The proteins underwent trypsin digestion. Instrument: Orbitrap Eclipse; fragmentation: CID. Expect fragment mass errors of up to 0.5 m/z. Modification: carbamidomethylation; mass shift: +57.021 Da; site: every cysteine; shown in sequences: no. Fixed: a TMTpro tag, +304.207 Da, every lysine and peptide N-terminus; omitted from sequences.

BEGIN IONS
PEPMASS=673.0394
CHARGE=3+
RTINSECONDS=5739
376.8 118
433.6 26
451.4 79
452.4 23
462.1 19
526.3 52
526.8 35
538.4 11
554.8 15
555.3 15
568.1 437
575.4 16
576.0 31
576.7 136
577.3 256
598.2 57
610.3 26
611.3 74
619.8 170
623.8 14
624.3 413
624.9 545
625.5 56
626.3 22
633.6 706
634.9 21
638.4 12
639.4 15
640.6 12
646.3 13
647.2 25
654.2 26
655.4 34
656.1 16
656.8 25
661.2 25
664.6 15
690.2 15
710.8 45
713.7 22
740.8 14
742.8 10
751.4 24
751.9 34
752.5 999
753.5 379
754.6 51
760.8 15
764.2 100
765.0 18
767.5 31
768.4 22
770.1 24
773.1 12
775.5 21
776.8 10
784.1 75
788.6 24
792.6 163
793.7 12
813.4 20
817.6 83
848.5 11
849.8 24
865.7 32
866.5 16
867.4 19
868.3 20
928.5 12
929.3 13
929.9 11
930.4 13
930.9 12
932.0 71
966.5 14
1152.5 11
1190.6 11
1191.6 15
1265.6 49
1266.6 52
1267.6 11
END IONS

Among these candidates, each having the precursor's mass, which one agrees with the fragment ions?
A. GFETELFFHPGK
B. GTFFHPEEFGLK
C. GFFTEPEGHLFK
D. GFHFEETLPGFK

Candidate D. Matching b and y ions: 8 for A, 5 for B, 8 for C and 19 for D.

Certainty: 0.99
Peak identities:
| m/z | ion |
|---|---|
| 451.4 | y1 |
| 655.4 | y3 |
| 752.5 | y4 |
| 376.8 | y4^2 |
| 865.7 | y5 |
| 526.3 | b6^2 |
| 576.7 | b7^2 |
| 1265.6 | b8 |
| 633.6 | b8^2 |
| 784.1 | b11^2 |
| 568.1 | b7-H2O^2 |
| 624.3 | b8-H2O^2 |
| 452.4 | y1 M+1 |
| 753.5 | y4 M+1 |
| 866.5 | y5 M+1 |